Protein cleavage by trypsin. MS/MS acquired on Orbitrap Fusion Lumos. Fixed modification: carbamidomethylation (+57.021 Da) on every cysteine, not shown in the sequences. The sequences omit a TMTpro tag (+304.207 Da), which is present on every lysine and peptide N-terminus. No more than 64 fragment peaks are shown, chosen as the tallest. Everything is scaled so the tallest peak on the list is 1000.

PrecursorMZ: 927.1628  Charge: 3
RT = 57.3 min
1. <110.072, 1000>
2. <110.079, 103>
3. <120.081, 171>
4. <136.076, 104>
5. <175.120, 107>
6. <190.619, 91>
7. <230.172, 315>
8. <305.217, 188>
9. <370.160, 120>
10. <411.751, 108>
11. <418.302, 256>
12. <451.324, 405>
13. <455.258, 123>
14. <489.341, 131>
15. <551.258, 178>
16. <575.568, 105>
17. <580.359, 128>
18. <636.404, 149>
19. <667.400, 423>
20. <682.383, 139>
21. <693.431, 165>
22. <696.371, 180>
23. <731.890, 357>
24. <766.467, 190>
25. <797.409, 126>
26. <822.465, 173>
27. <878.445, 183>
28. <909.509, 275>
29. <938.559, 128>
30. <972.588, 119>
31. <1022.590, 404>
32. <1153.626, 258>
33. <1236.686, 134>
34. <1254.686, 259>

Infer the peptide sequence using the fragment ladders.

Since the precursor at m/z 927.1628 has charge 3+, its neutral mass is 2778.467 Da.

y series, read from the C-terminus, beginning at water plus a proton (19.018):
y1 451.324: +432.306 = K(+304.21)
y2 580.359: +129.035 = E
y3 667.400: +87.041 = S
y4 766.467: +99.067 = V
y6 938.559: +172.092 = a gap (could be A + T, in either order)
What is left from the last y ion to MH+: 1840.91 = an unassigned stretch

b series read N-terminus first; origin at a proton (1.007):
b1 418.302: +417.295 = L/I with the terminal +304.21
b2 489.341: +71.039 = A
b3 636.404: +147.063 = F
b4 693.431: +57.027 = G
b5 822.465: +129.034 = E
b6 909.509: +87.044 = S
b7 1022.590: +113.081 = L/I
b8 1153.626: +131.036 = M
b9 1254.686: +101.060 = T

Across the two ladders, b 1254.686 to the complement of y 938.559: 587.24 = an unassigned stretch

Sequence with mass gaps: LAFGESLMT<587.24><172.092>VSEK. L stands for leucine or isoleucine, which have the same mass.

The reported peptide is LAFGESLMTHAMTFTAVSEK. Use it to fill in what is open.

The gap of 587.24 is HAMTF, calculated 587.253.
The gap of 172.092 is TA, calculated 172.085.
The whole peptide comes to 2778.458 Da, against 2778.467 measured.

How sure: confident
Interpreted peaks:
imm H	110.072
imm F	120.081
cleaved tag	305.217
b1	418.302
y1	451.324
b2	489.341
y2	580.359
b3	636.404
y3	667.400
b4	693.431
b10^2+	696.371
b11^2+	731.890
y4	766.467
b12^2+	797.409
b5	822.465
b6	909.509
y6	938.559
b7	1022.590
b8	1153.626
b9-18	1236.686
b9	1254.686